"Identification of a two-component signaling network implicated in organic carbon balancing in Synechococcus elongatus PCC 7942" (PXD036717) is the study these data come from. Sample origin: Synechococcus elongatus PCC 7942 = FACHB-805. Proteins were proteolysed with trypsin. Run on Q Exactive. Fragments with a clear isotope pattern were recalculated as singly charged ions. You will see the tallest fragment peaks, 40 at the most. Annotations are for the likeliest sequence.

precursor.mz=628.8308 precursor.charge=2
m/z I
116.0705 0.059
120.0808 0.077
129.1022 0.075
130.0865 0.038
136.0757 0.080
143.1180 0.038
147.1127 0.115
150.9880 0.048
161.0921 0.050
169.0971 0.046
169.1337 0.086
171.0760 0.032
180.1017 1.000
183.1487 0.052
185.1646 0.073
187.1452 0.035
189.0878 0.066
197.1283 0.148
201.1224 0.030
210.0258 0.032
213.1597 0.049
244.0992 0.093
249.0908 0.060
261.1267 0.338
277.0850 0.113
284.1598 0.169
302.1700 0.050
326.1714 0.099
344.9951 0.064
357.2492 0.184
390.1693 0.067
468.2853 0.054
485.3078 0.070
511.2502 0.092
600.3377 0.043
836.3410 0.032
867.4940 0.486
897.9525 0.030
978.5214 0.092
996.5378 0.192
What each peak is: 147.1127 (y1 +K) | 357.2492 (y3 +PL) | 485.3078 (y4 +Q) | 600.3377 (y5 +D) | 867.4940 (y8 +PAV) | 996.5378 (y9 +E) | 261.1267 (b2 +LM[Oxidation]) | 390.1693 (b3 +E) | 129.1022 (y1-18) | 130.0865 (y1-17) | 468.2853 (y4-17) | 978.5214 (y9-18) | 197.1283 (b2-64) | 326.1714 (b3-64) | 511.2502 (int(PAVDQ))
Possible identities: {"LM[Oxidation]EPAVDQPLK": "99%"}
Modifications: oxidation on M2 | Monoisotopic mass: 1255.6482 Da | Intensity explained: 46% | Backbone bonds with an ion: 6 of 10 | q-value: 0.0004 | Order taken from the database: L1-M2, P4-V6, P9-L10